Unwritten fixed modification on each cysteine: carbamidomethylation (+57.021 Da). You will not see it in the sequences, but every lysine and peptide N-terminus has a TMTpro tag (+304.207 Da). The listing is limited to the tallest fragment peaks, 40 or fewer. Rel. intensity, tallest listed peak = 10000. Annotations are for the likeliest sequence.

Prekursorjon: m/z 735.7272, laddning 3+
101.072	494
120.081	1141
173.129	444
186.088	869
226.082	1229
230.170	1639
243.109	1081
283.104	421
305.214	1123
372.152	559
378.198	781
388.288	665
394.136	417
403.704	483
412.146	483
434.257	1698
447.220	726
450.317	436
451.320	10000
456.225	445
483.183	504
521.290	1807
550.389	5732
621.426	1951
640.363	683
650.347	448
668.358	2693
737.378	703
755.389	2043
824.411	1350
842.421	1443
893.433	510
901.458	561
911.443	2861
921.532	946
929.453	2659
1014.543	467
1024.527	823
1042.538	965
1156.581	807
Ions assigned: 451.320: y(1) | 550.389: y(2) | 911.443: b(6)-H2O | 668.358: b(3) | 929.453: b(6) | 755.389: b(4) | 621.426: y(3) | 521.290: b(2) | 434.257: b(1) | 842.421: b(5) | 824.411: b(5)-H2O | 120.081: imm. F | 305.214: tag ion | 243.109: internal NQ | 1042.538: b(7) | 921.532: y(6) | 186.088: internal QG | 1024.527: b(7)-H2O | 1156.581: b(8) | 737.378: b(4)-H2O | 640.363: a(3) | 901.458: a(6) | 372.152: internal GENA | 101.072: imm. Q | 1014.543: a(7) | 650.347: b(3)-H2O
Ranking:
1) ESFSSSLNQGENAVK - confident, 99%
PTMs: only the fixed ones
Formula: C82[13C]14H155N21[15N]4O33
Precursor error: +1.2 ppm
Neutral mass: 2204.160 Da
Stretches of unproven order: G10-N12

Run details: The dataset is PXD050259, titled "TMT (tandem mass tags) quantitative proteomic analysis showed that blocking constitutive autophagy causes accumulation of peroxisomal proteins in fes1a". The sample was taken from Arabidopsis thaliana. Experimental condition: material: seedlings; medium: MS solid medium. Protease: trypsin. Instrument: Q Exactive HF; fragmentation: HCD.